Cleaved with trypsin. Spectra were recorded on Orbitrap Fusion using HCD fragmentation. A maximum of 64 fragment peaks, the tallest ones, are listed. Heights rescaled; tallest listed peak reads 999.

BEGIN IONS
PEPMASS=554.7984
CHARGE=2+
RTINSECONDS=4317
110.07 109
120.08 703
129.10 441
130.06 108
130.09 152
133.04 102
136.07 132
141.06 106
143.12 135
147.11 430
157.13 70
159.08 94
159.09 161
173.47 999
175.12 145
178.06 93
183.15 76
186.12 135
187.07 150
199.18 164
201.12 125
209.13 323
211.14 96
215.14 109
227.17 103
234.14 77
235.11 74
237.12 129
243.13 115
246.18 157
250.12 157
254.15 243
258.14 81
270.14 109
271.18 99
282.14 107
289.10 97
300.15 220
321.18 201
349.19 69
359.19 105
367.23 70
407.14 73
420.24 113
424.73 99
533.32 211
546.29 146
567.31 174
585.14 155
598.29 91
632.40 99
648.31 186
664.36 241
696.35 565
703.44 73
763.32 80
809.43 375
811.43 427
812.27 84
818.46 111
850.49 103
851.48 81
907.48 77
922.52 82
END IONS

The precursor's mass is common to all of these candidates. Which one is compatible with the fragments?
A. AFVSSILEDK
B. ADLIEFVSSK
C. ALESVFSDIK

B = ADLIEFVSSK. b and y ions matched in the spectrum: 1 for A, 10 for B and 1 for C.

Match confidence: very strong, 99%
Peak annotations:
120.08: imm(F)
696.35: y6
129.10: y1-H2O
147.11: y1
809.43: y7
300.15: b3
321.18: y3
567.31: y5
130.09: y1-NH3
187.07: b2
420.24: y4
282.14: b3-H2O
159.08: a2
922.52: y8
234.14: y2